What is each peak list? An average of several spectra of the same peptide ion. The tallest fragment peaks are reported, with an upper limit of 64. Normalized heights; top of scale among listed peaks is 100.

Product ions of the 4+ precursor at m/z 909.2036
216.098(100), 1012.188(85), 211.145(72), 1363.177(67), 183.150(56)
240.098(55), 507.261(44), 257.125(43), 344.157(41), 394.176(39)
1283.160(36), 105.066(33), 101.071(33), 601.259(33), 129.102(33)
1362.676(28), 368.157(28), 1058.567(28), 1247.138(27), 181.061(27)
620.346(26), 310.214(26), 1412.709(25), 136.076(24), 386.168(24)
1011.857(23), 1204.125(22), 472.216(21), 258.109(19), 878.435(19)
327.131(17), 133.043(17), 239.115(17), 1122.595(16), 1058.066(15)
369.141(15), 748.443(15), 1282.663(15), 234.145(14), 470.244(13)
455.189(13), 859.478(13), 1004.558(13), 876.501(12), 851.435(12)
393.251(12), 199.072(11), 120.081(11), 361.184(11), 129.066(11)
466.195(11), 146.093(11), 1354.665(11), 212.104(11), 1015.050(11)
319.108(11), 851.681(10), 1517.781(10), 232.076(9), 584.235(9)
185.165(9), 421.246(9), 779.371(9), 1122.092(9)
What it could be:
#1 SQQQEPLVC[Carbamidomethyl]ASYQSYFKTIEELQQKILC[Carbamidomethyl]SK | confident, 99%
Mods: carbamidomethylation on C9 and carbamidomethylation on C28 | Molecular formula: C159H253N41O52S2 | Share of listed intensity explained: 59% | Source protein: Keratin, type I cuticular Ha3-I (KRT33A, O76009) | Residues: 92-121 | Protein's organism: Homo sapiens | Order not shown by the fragments: S1-Q2, P6-V8, S11-Y12, S14-F16, K17-L22, S29-K30
What each peak is: 101.071 = imm. Q; 120.081 = imm. F; 129.102 = y1-H2O; 133.043 = imm. C(cam); 136.076 = imm. Y; 199.072 = b2-NH3; 216.098 = b2; 234.145 = y2; 310.214 = int PLV; 319.108 = int C[Carbamidomethyl]AS; 327.131 = b3-NH3; 344.157 = b3; 368.157 = int QQE-H2O; 386.168 = int QQE; 394.176 = y3; 455.189 = b4-NH3; 466.195 = int SYQS; 470.244 = int PLVC[Carbamidomethyl]; 472.216 = b4; 507.261 = y4; 584.235 = b5-NH3; 601.259 = b5; 620.346 = y5; 748.443 = y6; 859.478 = y14++; 876.501 = y7; 1004.558 = y8; 1011.857 = y25+++; 1058.066 = y17++; 1058.567 = y17++ 13C; 1122.092 = y18++; 1122.595 = y18++ 13C; 1247.138 = y20++; 1282.663 = y21++; 1283.160 = y21++ 13C; 1362.676 = y22++; 1363.177 = y22++ 13C

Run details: The sample analysed here came from Homo sapiens. The fragments were produced by HCD.